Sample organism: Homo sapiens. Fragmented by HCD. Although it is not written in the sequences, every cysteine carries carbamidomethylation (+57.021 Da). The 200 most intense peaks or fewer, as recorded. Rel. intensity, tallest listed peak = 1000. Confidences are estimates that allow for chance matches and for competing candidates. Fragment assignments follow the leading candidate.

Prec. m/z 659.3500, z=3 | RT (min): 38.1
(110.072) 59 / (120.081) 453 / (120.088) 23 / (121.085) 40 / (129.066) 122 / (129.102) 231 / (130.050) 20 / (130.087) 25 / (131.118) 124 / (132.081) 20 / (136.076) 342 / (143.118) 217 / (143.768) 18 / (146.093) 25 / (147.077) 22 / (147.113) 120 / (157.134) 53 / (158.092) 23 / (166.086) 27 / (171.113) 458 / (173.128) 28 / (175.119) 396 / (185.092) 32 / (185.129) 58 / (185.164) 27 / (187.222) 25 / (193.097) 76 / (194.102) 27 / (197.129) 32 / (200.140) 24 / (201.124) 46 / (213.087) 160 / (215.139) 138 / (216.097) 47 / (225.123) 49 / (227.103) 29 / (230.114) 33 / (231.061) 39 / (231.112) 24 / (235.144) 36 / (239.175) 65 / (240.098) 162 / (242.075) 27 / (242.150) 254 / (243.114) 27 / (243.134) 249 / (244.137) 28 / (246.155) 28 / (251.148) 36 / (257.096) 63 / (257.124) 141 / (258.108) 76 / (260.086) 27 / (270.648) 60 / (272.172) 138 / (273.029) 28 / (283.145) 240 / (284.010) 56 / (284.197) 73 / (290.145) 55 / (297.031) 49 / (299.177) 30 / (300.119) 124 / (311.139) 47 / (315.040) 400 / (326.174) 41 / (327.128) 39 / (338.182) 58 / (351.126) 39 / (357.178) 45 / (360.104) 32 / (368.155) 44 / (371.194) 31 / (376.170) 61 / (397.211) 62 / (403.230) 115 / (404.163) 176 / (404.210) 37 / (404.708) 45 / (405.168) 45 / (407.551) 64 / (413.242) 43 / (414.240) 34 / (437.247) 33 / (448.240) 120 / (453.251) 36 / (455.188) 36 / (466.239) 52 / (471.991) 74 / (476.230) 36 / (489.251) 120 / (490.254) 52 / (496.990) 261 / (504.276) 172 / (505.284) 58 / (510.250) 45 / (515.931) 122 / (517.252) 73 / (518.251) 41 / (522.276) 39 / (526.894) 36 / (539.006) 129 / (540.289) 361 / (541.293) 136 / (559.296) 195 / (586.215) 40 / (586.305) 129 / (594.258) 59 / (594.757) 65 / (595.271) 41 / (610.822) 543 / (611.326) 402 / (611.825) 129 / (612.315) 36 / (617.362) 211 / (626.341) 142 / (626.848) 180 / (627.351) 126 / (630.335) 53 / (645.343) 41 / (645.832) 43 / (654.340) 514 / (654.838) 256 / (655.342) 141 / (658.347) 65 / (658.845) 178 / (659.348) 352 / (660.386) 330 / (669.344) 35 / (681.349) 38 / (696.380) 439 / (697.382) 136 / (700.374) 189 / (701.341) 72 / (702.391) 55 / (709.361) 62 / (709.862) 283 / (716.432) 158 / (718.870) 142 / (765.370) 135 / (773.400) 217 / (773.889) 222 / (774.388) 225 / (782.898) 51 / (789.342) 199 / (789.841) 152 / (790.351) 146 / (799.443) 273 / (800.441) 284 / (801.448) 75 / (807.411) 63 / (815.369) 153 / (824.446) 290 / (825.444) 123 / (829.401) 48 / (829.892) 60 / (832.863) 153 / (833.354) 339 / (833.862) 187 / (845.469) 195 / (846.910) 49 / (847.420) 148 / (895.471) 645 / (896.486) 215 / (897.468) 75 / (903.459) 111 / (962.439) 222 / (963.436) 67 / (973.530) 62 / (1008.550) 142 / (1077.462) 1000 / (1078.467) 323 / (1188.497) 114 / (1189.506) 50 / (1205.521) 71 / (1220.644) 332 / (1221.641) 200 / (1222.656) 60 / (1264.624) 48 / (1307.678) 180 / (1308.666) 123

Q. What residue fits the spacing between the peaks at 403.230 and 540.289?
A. Observed 137.059, residue mass 137.059, matched to histidine (H).

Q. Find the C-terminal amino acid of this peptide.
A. It is arginine (R).

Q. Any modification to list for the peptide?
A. The answer is no.

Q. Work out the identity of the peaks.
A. y1 175.119, y2 290.145, y3 403.230, y4 540.289, y4++ 270.648, y6 696.380, y7 824.446, y8 895.471, y8++ 448.240, y9 1008.550, y11 1220.644, y11++ 610.822, y12 1307.678, y12++ 654.340, y15++ 846.910, y16++ 903.459, b2 171.113, b3 284.197, b4 413.242, y1-NH3 158.092, y4-H2O 522.276, y7-NH3 807.411, y7-NH3++ 404.210, y12-NH3++ 645.832, y13-H2O++ 709.361, y13-NH3++ 709.862, y14-H2O++ 773.400, y14-NH3++ 773.889, a2 143.118, prec+++ 659.348, AQG internal 257.124, SPD internal 300.119, PDI internal 326.174, LEQ internal 371.194, PDIA internal 397.211, Imm-H 110.072, y4 M+1 541.293, y11++ M+1 611.326, y11++ M+2 611.825, y12++ M+1 654.838, y12++ M+2 655.342, y6 M+1 697.382, y14-NH3++ M+1 774.388, y7 M+1 825.444, y11 M+1 1221.641

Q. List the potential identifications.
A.
1) VALEQQSPDIAQGVHLDR: 90%

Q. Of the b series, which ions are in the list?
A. b2, b3 and b4.